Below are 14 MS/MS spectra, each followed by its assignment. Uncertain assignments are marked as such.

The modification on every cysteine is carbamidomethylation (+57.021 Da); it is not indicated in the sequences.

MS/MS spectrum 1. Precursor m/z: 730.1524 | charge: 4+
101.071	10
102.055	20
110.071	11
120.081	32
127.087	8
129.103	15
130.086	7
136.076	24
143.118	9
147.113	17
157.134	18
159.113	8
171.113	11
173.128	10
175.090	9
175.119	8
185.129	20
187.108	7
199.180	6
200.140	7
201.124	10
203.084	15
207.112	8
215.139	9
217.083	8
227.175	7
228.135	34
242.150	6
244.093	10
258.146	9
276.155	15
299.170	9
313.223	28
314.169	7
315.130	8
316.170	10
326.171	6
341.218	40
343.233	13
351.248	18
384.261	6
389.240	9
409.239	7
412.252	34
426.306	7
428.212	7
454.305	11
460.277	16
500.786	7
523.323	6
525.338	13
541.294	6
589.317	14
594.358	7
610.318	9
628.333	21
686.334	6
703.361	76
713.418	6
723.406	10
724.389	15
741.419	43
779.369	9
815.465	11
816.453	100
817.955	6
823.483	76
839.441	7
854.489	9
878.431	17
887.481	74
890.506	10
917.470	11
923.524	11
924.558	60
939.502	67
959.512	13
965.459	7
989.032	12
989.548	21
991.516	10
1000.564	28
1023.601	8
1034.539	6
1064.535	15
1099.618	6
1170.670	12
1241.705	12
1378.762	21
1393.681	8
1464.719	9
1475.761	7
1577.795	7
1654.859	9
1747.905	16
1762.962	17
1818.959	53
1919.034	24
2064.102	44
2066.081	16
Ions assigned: y7 (816.453), y6 (703.361), y8 (887.481), y18 2+ (939.502), b19 (1818.959), y20 (2064.102), b8 (741.419), b4 (341.218), b3 (228.135), internal IAIN (412.252), y9 (1000.564), a4 (313.223), y13 (1378.762), imm E (102.055), internal LA (185.129), internal LA-CO (157.134), y17 (1762.962), y1 (147.113), y4 (460.277), b18 (1747.905), y1-H2O (129.103), y2 (276.155), y5 (589.317), b20 2+ (959.512), b6 (525.338), y11 (1170.670), y19 2+ (989.032), y12 (1241.705), b10-H2O (923.524), imm H (110.071), b2 (171.113), b5 (454.305), internal NE (244.093), internal LS-CO (173.128), internal LS (201.124), b8-H2O (723.406), y3 (389.240), y2-H2O (258.146), a2 (143.118), b9 (854.489), internal AIN (299.170), internal NEA (315.130), internal SE (217.083), internal SV-CO (159.113), a5 (426.306), y9 2+ (500.786), internal AINE (428.212), a3 (200.140), internal SV (187.108), y1-NH3 (130.086), b7-H2O (594.358), internal EAI (314.169), internal IL (227.175), y10 (1099.618), internal AAV (242.150), a8 (713.418), internal IL-CO (199.180), y6-NH3 (686.334)
Assignment: IGGILASELSVDEAALHAAVIAINEAIEK
Assignment confidence: high
Mods: none

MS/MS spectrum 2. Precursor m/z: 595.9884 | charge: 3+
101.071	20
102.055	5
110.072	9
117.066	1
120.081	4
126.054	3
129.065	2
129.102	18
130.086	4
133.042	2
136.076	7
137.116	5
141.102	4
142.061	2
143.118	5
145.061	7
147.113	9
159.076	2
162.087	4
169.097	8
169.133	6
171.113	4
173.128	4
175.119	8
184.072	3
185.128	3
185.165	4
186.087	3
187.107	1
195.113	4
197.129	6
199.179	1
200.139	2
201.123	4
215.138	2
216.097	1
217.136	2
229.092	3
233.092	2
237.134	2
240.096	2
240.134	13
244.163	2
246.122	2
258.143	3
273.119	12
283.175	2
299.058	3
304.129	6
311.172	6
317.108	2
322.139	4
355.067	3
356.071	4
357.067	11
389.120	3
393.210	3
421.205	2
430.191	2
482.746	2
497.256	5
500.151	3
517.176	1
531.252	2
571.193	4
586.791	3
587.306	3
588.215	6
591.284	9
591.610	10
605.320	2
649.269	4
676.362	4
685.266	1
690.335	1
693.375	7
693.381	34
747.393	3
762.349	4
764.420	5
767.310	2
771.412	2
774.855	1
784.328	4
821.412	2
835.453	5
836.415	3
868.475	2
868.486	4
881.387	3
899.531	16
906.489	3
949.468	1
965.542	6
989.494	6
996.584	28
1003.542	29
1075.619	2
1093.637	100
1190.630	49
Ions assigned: y10 (1093.637), y9 (996.584), imm Q (101.071), y1-H2O (129.102), y8 (899.531), internal SAV-H2O (240.134), b3 (273.119), y1 (147.113), imm Y (136.076), b2 (145.061), internal YSA-H2O (304.129), internal YSA (322.139), y1-NH3 (130.086), internal SAV (258.143), internal YSAV (421.205), y10-H2O (1075.619), a2 (117.066)
Assignment: SGQYSAVPPPQAVQTKK
Assignment confidence: fairly high
Mods: none

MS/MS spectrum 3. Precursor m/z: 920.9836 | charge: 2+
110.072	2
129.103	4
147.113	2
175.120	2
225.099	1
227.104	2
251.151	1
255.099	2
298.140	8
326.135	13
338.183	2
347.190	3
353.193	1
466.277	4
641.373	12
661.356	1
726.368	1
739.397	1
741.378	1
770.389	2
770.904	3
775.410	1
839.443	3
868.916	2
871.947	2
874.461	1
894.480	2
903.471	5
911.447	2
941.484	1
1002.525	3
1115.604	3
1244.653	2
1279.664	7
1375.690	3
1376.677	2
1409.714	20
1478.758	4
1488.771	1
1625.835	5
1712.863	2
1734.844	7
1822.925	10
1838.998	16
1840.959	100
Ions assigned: precursor (1840.959), y15 (1625.835), y1-H2O (129.103), b4 (466.277), b7 (839.443), y11 (1115.604), y13 (1375.690), y3 (347.190), y10 (1002.525), y16 (1712.863), y1 (147.113), imm H (110.072), y12 (1244.653), y14 (1488.771), y7 (661.356), b6 (726.368), b3 (353.193), y9 (874.461)
Assignment: KSHLMEIQVNGGTVAEK
Assignment confidence: high
Mods: none

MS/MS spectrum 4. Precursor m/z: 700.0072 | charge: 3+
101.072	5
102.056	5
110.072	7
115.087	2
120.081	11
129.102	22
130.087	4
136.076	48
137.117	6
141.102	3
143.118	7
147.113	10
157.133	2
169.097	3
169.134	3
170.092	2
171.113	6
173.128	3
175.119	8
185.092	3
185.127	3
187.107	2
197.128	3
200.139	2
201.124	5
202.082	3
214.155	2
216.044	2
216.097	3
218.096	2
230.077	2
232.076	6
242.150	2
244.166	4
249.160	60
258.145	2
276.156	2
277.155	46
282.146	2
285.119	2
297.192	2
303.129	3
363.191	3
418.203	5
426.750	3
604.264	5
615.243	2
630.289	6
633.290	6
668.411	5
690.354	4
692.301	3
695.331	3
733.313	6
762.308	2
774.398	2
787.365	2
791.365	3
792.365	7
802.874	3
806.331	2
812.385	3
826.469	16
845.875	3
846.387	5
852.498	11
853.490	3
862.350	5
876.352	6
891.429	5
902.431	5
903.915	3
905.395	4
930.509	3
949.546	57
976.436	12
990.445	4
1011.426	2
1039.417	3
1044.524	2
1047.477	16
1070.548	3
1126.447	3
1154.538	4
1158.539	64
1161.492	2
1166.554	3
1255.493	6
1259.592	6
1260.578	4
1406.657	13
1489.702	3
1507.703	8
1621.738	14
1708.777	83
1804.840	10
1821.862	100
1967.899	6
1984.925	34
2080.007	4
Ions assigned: y17 (1821.862), y16 (1708.777), y11 (1158.539), a2 (249.160), imm Y (136.076), b2 (277.155), y18 (1984.925), y15 (1621.738), y13 (1406.657), imm F (120.081), y17-NH3 (1804.840), y1 (175.119), y14 (1507.703), y7 (733.313), y18-NH3 (1967.899), y12 2+ (630.289), y12 (1259.592), y17-H2O 2+ (902.431), y6 (604.264), y4 (418.203), y8 (862.350), y16-NH3 2+ (846.387), internal IS (201.124), imm E (102.056), y9 (990.445), internal NT (216.097), internal SNT (303.129), y14-H2O (1489.702), internal PA (169.097), internal SN (202.082), internal IS-CO (173.128), internal PA-CO (141.102), internal KE (258.145), internal SNT-H2O (285.119), internal PAK (297.192), internal AK (200.139)
Assignment: IYISNTFTPAKEEGEGGER
Assignment confidence: high
Mods: none

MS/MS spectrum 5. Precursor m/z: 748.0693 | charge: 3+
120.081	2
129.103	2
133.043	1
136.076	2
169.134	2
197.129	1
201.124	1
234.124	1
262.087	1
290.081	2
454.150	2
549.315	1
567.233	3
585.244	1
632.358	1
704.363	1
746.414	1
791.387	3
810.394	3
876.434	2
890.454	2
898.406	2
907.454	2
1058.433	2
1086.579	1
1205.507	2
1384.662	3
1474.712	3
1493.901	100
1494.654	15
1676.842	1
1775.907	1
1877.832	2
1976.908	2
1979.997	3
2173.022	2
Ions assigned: y8 (791.387), y1-H2O (129.103), y9 (890.454), b2 (201.124), y11 (1086.579), y7 (704.363)
Assignment: ISNGPVLTLSSSPVVSGTQEAAK
Assignment confidence: low

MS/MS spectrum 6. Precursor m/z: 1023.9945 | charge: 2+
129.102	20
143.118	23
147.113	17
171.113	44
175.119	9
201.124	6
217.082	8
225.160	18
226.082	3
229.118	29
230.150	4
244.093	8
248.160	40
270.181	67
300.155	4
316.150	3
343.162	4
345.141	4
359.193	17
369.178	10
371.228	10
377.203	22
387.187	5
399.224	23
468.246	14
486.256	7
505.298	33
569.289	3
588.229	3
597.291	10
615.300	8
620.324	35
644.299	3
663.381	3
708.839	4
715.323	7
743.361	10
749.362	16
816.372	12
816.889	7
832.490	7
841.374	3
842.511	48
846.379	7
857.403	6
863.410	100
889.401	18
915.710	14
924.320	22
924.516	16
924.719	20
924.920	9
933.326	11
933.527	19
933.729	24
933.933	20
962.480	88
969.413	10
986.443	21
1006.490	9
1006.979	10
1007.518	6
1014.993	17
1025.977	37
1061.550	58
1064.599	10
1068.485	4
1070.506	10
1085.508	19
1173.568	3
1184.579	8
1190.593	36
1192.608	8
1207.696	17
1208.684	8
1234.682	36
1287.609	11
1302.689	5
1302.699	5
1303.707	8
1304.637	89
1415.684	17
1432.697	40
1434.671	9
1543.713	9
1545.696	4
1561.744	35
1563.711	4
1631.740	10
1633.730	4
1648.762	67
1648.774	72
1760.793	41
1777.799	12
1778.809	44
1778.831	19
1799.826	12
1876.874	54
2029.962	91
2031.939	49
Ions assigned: y7 (863.410), y11 (1304.637), y8 (962.480), b3 (270.181), y14 (1648.762), y9 (1061.550), y16 (1876.874), b2 (171.113), y15-NH3 (1760.793), y2 (248.160), y12 (1432.697), y10 (1190.593), y13 (1561.744), y5 (620.324), y4 (505.298), internal VE (229.118), a2 (143.118), b4 (399.224), y3 (377.203), b9 (986.443), y1-H2O (129.102), b10 (1085.508), y15 2+ (889.401), precursor-H2O 2+ (1014.993), y3-H2O (359.193), y1 (147.113), y6 (749.362), b5-H2O (468.246), b16 (1799.826), y14-NH3 2+ (816.372), y15 (1777.799), y11-NH3 (1287.609), y14-NH3 (1631.740), b7 (743.361), b9-NH3 (969.413), b6-H2O (597.291), a4 (371.228), y13-H2O (1543.713), b6 (615.300), internal ES (217.082), internal NE (244.093), b11 (1184.579), b5 (486.256), y7-NH3 (846.379), b8 (857.403), internal VE-CO (201.124), y2-H2O (230.150), internal NEV (343.162), internal SEQ (345.141), b10-NH3 (1068.485), internal NE-H2O (226.082), y10-NH3 (1173.568), internal VES (316.150), y11-NH3 2+ (644.299)
Assignment: GLVESEQNEVVNEDKETK
Assignment confidence: high
Mods: none

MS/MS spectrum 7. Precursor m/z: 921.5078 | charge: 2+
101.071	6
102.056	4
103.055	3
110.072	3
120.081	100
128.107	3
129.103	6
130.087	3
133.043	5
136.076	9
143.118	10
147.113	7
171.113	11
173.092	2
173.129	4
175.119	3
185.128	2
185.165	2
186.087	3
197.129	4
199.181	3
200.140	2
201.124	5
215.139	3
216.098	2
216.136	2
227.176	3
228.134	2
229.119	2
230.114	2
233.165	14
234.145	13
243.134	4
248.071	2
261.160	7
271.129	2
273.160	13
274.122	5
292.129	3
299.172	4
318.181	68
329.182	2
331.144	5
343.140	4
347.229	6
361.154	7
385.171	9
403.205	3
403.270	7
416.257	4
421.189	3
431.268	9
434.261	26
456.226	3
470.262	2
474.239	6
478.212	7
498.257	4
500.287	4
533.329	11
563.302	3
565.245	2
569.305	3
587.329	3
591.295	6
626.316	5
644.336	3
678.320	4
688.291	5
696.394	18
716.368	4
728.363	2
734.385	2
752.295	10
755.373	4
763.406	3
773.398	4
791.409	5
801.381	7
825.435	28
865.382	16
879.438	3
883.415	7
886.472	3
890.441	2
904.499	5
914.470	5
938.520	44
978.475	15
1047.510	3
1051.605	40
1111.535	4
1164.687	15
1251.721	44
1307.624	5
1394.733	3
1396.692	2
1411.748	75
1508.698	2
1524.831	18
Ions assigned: imm F (120.081), y12 (1411.748), b3 (318.181), y8 (938.520), y11 (1251.721), y9 (1051.605), y7 (825.435), y4 (434.261), y13 (1524.831), y6 (696.394), y10 (1164.687), internal LF-CO (233.165), y2 (234.145), b2 (171.113), y5 (533.329), a2 (143.118), b4 (431.268), imm Y (136.076), internal LF (261.160), a4 (403.270), internal ICS (361.154), y1 (147.113), y1-H2O (129.103), y3 (347.229), internal ICSL (474.239), b5 (591.295), imm C(cam) (133.043), b7 (791.409), internal SL (201.124), internal IC (274.122), b8 (904.499), b7-H2O (773.398), internal SL-CO (173.129), internal LE (243.134), imm E (102.056), internal LE-CO (215.139), a5 (563.302), internal LL (227.176), internal FIC (421.189), y1-NH3 (130.087), internal LL-CO (199.181), y12-NH3 (1394.733), internal CS (248.071), y2-H2O (216.136)
Assignment: GLFICSLLLEYVSLSK
Assignment confidence: high
Mods: only the fixed ones

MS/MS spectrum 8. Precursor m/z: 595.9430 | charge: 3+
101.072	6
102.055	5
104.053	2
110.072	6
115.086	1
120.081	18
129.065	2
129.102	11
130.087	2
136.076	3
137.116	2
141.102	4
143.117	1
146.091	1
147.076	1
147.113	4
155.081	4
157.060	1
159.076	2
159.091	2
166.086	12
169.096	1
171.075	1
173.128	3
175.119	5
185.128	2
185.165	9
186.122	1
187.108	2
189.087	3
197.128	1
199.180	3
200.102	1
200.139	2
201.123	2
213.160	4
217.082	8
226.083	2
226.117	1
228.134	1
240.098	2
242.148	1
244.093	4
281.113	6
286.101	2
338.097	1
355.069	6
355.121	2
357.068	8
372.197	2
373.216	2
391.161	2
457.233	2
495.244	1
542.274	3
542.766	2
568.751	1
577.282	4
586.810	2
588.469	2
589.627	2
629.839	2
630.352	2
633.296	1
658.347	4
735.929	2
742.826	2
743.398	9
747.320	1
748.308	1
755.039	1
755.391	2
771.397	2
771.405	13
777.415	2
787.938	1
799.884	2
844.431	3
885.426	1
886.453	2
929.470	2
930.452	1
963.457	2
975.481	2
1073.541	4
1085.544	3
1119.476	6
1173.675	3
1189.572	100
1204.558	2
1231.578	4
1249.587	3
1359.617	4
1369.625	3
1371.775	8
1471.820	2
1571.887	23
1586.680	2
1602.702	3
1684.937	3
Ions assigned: y10-NH3 (1189.572), imm F (120.081), y1 (166.086), y2 (281.113), a1 (101.072), imm H (110.072), b10-NH3 (1119.476), imm E (102.055), internal EN (244.093), b12-H2O (1359.617), b11-H2O (1231.578), b11 (1249.587), b14-H2O (1602.702), internal EN-H2O (226.083), internal NI-CO (200.139), y3-H2O (391.161), b2-NH3 (240.098), b10 2+ (568.751), internal NI (228.134), internal IQ (242.148), b7-NH3 (748.308), b7-H2O (747.320), y5-NH3 (633.296)
Assignment: QQHGEANKENIQQDF
Assignment confidence: fairly high
Mods: none

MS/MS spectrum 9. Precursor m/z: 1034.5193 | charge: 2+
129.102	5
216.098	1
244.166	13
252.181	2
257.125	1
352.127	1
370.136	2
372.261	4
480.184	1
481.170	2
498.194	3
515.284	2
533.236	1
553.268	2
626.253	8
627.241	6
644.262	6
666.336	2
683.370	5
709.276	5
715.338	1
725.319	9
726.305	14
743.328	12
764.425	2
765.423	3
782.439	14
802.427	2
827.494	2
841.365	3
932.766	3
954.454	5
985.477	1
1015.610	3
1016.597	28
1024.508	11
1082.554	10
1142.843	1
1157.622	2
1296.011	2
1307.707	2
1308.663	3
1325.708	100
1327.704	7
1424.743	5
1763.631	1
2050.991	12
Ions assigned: y13 (1325.708), b7-NH3 (726.305), y2 (244.166), b7 (743.328), b7-H2O (725.319), b6-H2O (626.253), b6 (644.262), b6-NH3 (627.241), y1-H2O (129.102), y3 (372.261), b5-H2O (498.194), y13-NH3 (1308.663), b4-H2O (370.136), y11 (1157.622), y7 (827.494), y13-H2O (1307.707), a7 (715.338), internal QQ (257.125), internal SQ (216.098)
Assignment: EGNSQQVPAGTGDENVLKPK
Assignment confidence: fairly high
Mods: none

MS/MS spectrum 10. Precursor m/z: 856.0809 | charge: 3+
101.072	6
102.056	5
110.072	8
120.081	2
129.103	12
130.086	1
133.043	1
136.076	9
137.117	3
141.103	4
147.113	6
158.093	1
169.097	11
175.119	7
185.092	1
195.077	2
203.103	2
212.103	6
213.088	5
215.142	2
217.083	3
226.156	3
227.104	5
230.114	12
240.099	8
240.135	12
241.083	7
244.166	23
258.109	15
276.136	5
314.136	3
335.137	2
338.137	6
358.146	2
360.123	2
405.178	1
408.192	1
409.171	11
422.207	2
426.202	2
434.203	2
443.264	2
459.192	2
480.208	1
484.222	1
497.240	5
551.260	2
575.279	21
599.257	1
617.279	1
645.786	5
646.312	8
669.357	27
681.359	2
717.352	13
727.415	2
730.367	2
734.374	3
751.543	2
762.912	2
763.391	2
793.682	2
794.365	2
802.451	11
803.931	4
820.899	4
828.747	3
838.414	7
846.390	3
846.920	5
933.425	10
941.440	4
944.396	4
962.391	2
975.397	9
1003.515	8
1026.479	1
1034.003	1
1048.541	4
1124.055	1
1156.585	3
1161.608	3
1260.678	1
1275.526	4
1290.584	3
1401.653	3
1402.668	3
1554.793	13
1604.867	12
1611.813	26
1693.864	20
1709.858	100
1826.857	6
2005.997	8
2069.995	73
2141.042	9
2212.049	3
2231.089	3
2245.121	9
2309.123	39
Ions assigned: y19 (2069.995), y22 (2309.123), y6 (669.357), y15 (1611.813), y2 (244.166), y16-NH3 (1693.864), b2 (258.109), y14 (1554.793), a2 (230.114), internal PAA (240.135), y1-H2O (129.103), b4-NH3 (409.171), internal PA (169.097), y22-CH4SO (2245.121), y20 (2141.042), b2-H2O (240.099), y19-CH4SO (2005.997), b2-NH3 (241.083), b3-NH3 (338.137), y1 (147.113), a1 (101.072), internal EP (227.104), b5 (497.240), internal PD (213.088), imm E (102.056), internal PA-CO (141.103), y2-H2O (226.156), internal PM[Oxidation]D (360.123), b4 (426.202), internal PM[Oxidation]DV (459.192), y4 (443.264), y1-NH3 (130.086), internal PAAPM[Oxidation] (484.222), b5-NH3 (480.208), b4-H2O (408.192), internal PD-CO (185.092)
Assignment: QEPAAPM[Oxidation]DVGPPPERPPDPEAQPK
Assignment confidence: fairly high
Mods: oxidation on M7

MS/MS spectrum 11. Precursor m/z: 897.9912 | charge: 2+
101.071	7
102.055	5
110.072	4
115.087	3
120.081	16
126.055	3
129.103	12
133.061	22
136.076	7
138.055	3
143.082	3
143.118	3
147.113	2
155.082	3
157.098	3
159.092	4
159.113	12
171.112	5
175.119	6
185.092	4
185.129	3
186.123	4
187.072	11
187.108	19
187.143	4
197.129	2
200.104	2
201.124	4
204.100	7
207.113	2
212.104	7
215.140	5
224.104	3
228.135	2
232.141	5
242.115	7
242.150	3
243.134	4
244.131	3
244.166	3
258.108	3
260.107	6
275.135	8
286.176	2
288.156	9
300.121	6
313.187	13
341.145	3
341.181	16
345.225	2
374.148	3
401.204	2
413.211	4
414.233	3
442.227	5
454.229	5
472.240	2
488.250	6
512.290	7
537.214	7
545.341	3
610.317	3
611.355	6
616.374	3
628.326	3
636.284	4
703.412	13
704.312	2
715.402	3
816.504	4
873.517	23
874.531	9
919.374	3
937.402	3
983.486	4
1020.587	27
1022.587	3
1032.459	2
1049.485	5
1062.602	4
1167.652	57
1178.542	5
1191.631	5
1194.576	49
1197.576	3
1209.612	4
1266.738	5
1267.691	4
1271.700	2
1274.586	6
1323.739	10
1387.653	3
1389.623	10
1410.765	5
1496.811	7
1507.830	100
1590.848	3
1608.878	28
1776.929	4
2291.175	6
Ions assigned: y15 (1507.830), y11 (1167.652), y16 (1608.878), y10 (1020.587), y9 (873.517), b2 (187.108), imm F (120.081), internal PSGV (341.181), y7 (703.412), internal GV-CO (129.103), a2 (159.113), y13 (1323.739), b3 (288.156), internal PSG (242.115), internal PSGVF (488.250), y1 (175.119), y14 (1410.765), b5-H2O (454.229), internal GL (171.112), y2 (232.141), internal PS (185.092), internal VT (201.124), internal GV (157.098), b7-H2O (610.317), b7 (628.326), internal PSG-H2O (224.104), internal GL-CO (143.118), y5 (545.341), internal SGV (244.131), y6 (616.374), b5 (472.240), y3 (345.225)
Assignment: SVTPSGVFFGLSASLLGR
Assignment confidence: high
Mods: none

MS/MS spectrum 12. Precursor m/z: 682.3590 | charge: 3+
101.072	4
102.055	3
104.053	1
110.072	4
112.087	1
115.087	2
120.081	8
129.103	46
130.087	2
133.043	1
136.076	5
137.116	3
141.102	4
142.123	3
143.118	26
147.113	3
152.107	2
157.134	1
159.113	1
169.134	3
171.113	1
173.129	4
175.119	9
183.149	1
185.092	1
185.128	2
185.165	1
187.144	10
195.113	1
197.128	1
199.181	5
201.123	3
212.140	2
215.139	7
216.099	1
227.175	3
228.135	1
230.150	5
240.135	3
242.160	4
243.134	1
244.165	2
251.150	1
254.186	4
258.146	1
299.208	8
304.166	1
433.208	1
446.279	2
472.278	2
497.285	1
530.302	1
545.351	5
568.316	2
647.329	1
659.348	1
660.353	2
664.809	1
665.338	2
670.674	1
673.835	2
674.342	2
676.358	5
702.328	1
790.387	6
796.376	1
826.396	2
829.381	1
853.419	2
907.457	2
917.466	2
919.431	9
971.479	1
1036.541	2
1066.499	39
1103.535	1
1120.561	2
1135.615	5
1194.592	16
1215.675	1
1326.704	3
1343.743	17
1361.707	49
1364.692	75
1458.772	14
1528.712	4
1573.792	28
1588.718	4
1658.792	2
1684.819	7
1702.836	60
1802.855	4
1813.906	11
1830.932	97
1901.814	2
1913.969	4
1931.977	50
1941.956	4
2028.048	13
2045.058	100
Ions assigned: precursor (2045.058), y15 (1830.932), y14 (1702.836), y16 (1931.977), y13 (1573.792), y11 (1343.743), y12 (1458.772), y15-NH3 (1813.906), a2 (187.144), y1 (175.119), b2 (215.139), y14-H2O (1684.819), precursor-H2O 3+ (676.358), y4 (545.351), y16-H2O (1913.969), imm Q (101.072), imm E (102.055), y11-NH3 (1326.704), y15-NH3 2+ (907.457), b4 (472.278), b2-H2O (197.128), imm R-NH3 (112.087), b6 (702.328), y10 (1215.675)
Assignment: LTKEDDQQSVLQDITRR
Assignment confidence: high
Mods: none

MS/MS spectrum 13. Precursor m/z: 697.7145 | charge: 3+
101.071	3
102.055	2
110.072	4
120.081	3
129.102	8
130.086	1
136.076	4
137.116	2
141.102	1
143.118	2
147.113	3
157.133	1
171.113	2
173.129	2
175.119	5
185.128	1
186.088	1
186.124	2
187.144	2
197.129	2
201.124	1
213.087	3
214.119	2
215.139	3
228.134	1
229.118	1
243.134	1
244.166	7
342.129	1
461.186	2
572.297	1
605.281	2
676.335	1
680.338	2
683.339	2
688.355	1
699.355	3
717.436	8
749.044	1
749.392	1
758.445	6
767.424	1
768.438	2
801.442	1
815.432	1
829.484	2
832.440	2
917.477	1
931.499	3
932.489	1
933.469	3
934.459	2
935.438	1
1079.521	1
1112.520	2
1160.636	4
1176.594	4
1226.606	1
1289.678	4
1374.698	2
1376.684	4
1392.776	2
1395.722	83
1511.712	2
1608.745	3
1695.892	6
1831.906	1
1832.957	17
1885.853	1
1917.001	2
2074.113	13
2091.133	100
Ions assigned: precursor (2091.133), y6 (717.436), y1 (175.119), imm Y (136.076), y10 (1160.636), imm Q (101.071), b8 (931.499), b17 (1917.001), b12 (1374.698), y7-NH3 (815.432), b10-NH3 2+ (572.297)
Assignment: RLLNVYGDQTVDVSTVRR
Assignment confidence: low

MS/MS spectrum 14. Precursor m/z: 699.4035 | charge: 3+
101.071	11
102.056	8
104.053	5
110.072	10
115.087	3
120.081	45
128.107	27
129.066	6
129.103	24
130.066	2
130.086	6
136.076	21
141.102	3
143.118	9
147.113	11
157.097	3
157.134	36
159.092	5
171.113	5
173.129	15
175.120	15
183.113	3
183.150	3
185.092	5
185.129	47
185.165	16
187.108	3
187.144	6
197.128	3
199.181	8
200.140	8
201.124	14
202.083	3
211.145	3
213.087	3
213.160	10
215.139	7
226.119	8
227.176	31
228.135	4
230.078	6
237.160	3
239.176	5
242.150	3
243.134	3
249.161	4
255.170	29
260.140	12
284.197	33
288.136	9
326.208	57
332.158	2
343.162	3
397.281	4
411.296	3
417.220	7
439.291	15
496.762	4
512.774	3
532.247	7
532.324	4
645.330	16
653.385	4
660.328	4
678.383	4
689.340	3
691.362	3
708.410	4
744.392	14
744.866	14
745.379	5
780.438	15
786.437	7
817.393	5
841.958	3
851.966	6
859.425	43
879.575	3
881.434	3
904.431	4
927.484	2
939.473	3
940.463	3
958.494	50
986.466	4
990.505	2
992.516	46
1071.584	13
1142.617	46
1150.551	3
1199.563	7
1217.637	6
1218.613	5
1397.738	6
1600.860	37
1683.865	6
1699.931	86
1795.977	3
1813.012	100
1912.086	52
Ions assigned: y15 (1813.012), y14 (1699.931), y16 (1912.086), b2 (185.129), y8 (992.516), imm F (120.081), y13 (1600.860), a2 (157.134), b3 (284.197), internal LV-CO (185.165), y1 (175.120), y6 (780.438), imm Q (101.071), internal LV (213.160), internal PQ (226.119), y10 (1217.637), internal PD-CO (185.092), y8 2+ (496.762), y4 (532.324), b4 (397.281), internal PD (213.087), y15-NH3 (1795.977), b8 (879.575), internal LP-CO (183.150), y14-NH3 2+ (841.958), internal LP (211.145)
Assignment: ALVIVNRLPQPDTFPLFR
Assignment confidence: high
Mods: none

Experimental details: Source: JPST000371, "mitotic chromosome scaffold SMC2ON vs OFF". organism=Gallus gallus. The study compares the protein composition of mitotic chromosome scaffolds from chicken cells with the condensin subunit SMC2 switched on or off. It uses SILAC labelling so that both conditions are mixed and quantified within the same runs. Protease used: trypsin. Instrument = LTQ Orbitrap Velos.